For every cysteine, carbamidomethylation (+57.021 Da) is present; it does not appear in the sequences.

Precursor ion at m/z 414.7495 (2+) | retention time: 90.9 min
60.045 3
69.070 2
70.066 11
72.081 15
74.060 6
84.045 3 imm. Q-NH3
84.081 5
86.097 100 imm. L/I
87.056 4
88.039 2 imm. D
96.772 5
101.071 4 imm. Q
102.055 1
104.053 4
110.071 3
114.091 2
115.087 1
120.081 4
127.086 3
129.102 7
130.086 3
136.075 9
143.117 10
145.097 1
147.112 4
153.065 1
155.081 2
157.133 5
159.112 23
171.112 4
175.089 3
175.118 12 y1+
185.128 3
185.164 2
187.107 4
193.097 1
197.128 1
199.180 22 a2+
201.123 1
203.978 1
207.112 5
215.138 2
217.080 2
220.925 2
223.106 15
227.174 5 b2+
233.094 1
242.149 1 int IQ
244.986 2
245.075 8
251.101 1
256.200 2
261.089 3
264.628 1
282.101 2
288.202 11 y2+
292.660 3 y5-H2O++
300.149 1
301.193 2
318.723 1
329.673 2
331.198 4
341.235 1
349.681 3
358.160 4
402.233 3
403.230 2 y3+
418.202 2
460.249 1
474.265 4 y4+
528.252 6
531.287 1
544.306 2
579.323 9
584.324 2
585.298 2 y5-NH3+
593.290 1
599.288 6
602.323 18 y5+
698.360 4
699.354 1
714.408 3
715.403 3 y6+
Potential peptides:
- IIQADLR [secure]
Modifications: none | Chemical formula: C36H65N11O11 | Mass error: -2.5 ppm | Bond coverage: 6 of 6

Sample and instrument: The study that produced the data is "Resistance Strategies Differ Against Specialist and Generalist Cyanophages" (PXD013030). Cleavage enzyme: trypsin. Run on Q Exactive, fragmented with HCD.